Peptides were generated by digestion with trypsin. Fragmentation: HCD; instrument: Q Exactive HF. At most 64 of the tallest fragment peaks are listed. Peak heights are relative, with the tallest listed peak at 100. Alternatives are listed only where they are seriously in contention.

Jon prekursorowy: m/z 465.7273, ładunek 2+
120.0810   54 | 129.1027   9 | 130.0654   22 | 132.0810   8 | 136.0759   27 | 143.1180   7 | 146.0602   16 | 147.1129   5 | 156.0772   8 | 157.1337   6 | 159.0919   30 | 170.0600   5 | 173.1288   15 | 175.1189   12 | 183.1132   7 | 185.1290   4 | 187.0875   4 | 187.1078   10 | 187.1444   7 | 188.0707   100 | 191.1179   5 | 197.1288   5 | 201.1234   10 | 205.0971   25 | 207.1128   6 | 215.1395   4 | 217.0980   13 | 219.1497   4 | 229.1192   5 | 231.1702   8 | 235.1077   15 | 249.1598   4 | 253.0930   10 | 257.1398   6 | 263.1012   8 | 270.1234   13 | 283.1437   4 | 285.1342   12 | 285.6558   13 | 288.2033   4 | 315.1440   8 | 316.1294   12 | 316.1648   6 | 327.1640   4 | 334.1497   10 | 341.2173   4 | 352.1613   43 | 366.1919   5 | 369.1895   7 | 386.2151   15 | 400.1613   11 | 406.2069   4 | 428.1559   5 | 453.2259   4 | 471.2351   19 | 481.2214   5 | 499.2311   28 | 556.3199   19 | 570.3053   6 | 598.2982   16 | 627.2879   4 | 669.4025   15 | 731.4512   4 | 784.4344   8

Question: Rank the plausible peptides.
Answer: VDHFVQW (95%)

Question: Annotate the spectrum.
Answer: 205.0971 -> y1; 352.1613 -> b3; 499.2311 -> b4; 598.2982 -> b5; 187.0875 -> y1-H2O; 315.1440 -> y2-H2O; 316.1294 -> y2-NH3; 334.1497 -> b3-H2O; 481.2214 -> b4-H2O; 187.1078 -> a2; 471.2351 -> a4; 570.3053 -> a5; 400.1613 -> internal DHF; 120.0810 -> imm(F); 159.0919 -> imm(W)

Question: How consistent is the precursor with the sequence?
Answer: With a calculated m/z of 465.7271, the error comes to +0.5 ppm.

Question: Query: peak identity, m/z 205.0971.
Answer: m/z 205.0971 is identified as y1, representing the last residue (W), charge 1+.

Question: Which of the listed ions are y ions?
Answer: y1.